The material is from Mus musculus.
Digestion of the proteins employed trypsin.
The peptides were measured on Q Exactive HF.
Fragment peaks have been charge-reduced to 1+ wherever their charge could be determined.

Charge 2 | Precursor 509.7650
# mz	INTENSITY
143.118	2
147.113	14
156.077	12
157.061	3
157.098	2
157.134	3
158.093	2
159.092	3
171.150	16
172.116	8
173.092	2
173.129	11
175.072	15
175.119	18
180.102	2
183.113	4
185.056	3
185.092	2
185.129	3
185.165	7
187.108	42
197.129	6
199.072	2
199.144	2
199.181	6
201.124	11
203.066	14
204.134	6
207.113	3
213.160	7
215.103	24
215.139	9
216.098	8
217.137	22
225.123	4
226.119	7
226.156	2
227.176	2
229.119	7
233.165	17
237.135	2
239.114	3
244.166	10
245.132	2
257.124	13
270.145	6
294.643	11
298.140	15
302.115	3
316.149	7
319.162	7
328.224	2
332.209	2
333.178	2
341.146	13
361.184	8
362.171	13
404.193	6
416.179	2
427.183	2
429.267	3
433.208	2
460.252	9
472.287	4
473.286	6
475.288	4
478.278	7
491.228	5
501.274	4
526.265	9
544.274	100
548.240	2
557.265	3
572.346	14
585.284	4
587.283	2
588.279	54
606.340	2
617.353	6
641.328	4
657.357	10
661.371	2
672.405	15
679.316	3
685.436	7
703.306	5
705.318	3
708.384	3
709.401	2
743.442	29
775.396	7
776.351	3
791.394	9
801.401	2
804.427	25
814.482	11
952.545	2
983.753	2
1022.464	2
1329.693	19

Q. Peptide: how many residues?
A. 9 residues in total.

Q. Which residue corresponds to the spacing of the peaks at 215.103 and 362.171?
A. The gap amounts to 147.068; the matching residue is phenylalanine (F) at residue mass 147.068.

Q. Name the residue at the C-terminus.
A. The residue is lysine (K).

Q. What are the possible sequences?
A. DVFIPQDGK, high

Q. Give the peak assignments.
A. 147.113 y1, 187.108 a2, 204.134 y2, 215.103 b2, 319.162 y3, 341.146 internal PQD, 362.171 b3, 526.265 y5-H2O, 544.274 y5, 657.357 y6, 804.427 y7